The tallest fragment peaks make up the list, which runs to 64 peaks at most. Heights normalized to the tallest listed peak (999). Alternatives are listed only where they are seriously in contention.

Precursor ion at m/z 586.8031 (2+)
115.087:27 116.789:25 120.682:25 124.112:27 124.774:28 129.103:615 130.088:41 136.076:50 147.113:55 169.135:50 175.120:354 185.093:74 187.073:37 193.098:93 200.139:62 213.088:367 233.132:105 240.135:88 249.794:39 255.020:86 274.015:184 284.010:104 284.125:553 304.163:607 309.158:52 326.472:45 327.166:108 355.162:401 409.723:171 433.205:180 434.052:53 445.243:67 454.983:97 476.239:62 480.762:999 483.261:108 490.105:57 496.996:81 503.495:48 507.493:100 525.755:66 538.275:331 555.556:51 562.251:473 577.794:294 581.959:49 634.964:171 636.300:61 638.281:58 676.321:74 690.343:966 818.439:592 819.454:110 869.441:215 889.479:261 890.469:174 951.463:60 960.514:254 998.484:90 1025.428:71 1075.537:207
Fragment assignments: 175.120 is y_1+ +R | 304.163 is y_2+ +E | 433.205 is y_3+ +E | 562.251 is y_4+ +E | 690.343 is y_5+ +K | 818.439 is y_6+ +K | 409.723 is y_6++ | 889.479 is y_7+ +A | 445.243 is y_7++ | 960.514 is y_8+ +A | 480.762 is y_8++ | 1075.537 is y_9+ +D | 538.275 is y_9++ | 213.088 is b_2+ +PD | 284.125 is b_3+ +A | 355.162 is b_4+ +A | 483.261 is b_5+ +K | 869.441 is b_8+ +KEE | 998.484 is b_9+ +E | 185.093 is a_2+ | 327.166 is a_4+ | 577.794 is prec-H2O++ | 187.073 is internal-DA | 200.139 is internal-AK
Top candidate: PDAAKKEEER (almost certain)
Modifications: none
Formula: C48H81N15O19
Monoisotopic mass: 1171.5833 Da
Error: +7.1 ppm
Share of listed intensity explained: 71%
Bond coverage: 9 of 9
Protein's organism: Homo sapiens
Measured neutral mass: 1171.592 Da

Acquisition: Sample species: Homo sapiens. Tandem mass spectra were obtained by HCD.